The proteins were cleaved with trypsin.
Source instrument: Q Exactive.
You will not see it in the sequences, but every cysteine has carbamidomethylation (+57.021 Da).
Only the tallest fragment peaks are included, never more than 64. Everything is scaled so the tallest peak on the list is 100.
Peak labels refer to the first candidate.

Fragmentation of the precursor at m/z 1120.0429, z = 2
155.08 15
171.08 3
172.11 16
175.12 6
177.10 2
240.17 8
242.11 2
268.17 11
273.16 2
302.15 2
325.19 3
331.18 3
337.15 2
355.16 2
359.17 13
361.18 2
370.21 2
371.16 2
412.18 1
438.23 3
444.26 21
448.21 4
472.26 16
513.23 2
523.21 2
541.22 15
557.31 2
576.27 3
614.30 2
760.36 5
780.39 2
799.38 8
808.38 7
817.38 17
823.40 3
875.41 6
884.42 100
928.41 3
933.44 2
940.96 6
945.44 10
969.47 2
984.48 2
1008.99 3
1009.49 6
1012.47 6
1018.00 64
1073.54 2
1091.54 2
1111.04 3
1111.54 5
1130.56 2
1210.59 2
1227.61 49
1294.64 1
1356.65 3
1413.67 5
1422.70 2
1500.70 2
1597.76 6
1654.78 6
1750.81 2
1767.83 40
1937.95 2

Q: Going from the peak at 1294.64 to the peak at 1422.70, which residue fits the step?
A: The residue matching the gap of 128.06 is glutamine (Q), residue mass 128.06.

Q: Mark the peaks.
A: y1 +R = 175.12 | y3 +GE = 361.18 | y4 +S = 448.21 | y6 +GA = 576.27 | y8 +PS = 760.36 | y9 +G = 817.38 | y10 +Q = 945.44 | y11 +K = 1073.54 | y12 +G = 1130.56 | y13 +P = 1227.61 | y13++ = 614.30 | y14 +E = 1356.65 | y15 +G = 1413.67 | y16 +S = 1500.70 | y17 +P = 1597.76 | y17++ = 799.38 | y18 +G = 1654.78 | y19 +P[+15.9949] = 1767.83 | y19++ = 884.42 | y20++ +L = 940.96 | y21++ +G = 969.47 | y22++ +P = 1018.00 | y23++ +F = 1091.54 | b3 +GFP = 302.15 | b4 +G = 359.17 | b5 +L = 472.26 | b11 = 1012.47 | b14 +PGK = 1294.64 | b15 +Q = 1422.70 | y10-NH3 = 928.41 | y13-NH3 = 1210.59 | y19-NH3 = 1750.81 | y19-H2O++ = 875.41 | y22-H2O++ = 1008.99 | y22-NH3++ = 1009.49 | b18-H2O++ = 823.40 | a2 = 177.10 | a4 = 331.18 | a5 = 444.26 | a11 = 984.48 | precursor-H2O++ = 1111.04 | precursor-NH3++ = 1111.54 | PG internal = 155.08 | P[+15.9949]G internal = 171.08 | GPS internal = 242.11 | PGL internal = 268.17 | P[+15.9949]GPS internal = 355.16 | PSGE internal = 371.16 | P[+15.9949]GPSG internal = 412.18 | PGLP[+15.9949]G internal = 438.23 | P[+15.9949]GPSGE internal = 541.22

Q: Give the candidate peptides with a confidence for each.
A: GFPGLP[+15.9949]GPSGEPGKQGPSGASGER
Assignment confidence: probable, 90%
Alternative assignments: none

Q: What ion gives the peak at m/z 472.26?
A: The identity of the m/z 472.26 peak is b5: the first 5 residues (GFPGL), charge 1+.

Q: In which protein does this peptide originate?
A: Collagen alpha-1(I) chain (COL1A1, P02452), residues 971 to 994.

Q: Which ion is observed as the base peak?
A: The m/z 884.42 peak is y19++, meaning the last 19 residues (PGPSGEPGKQGPSGASGER), charge 2+.

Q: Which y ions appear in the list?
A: y1, y3, y4, y6, y8, y9, y10, y11, y12, y13, y14, y15, y16, y17, y18, y19, y20, y21, y22 and y23.